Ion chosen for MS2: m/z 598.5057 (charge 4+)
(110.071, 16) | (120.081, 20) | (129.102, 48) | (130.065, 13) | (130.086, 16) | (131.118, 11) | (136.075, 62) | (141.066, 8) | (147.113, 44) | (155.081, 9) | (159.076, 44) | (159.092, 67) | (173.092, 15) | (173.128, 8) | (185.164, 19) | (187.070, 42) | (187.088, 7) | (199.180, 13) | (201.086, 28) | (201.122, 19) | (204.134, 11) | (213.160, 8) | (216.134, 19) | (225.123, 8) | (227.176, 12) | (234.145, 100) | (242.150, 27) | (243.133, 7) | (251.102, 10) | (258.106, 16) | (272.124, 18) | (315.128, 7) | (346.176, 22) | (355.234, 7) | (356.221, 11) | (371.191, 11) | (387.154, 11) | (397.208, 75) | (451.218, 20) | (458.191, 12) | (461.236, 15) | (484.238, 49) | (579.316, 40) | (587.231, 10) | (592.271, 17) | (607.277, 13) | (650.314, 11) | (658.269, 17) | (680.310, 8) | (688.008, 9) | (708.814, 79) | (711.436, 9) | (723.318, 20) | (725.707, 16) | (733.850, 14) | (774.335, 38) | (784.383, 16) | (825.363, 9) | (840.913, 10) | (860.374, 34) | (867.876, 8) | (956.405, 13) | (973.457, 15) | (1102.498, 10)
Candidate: DAAEAEAWMGEQELHMMGQEK
Confidence: 99%
Formula: C99H151N27O36S3
Explained intensity: 45%
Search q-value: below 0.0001
Neutral mass: 2389.994 Da
Order not shown by the fragments: D1-A2, E11-Q12, G18-E20
Explained peaks: 708.814 -> y(12)^2+, 159.092 -> Imm-W, 129.102 -> y(1)-18, 147.113 -> y(1), 159.076 -> a(2), 187.070 -> b(2), 774.335 -> y(13)^2+, 860.374 -> y(7), 723.318 -> y(6), 272.124 -> AAE internal, 658.269 -> b(7), 592.271 -> y(5), 130.086 -> y(1)-17, 110.071 -> Imm-H, 258.106 -> b(3), 973.457 -> y(8), 461.236 -> y(4), 607.277 -> y(10)-17^2+, 458.191 -> b(5), 387.154 -> b(4), 371.191 -> QEL internal, 1102.498 -> y(9), 587.231 -> b(6), 680.310 -> y(11)^2+, 315.128 -> GEQ internal

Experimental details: Species listed for the study: Homo sapiens and Mus musculus. Recorded for this sample: strain: C57BL/6; material: cerebellum; genotype: wild type; extract: whole tissue lysate (8 M urea); method: Orbitrap Exploris 480. The digestion used trypsin. Method used for fragmentation: HCD.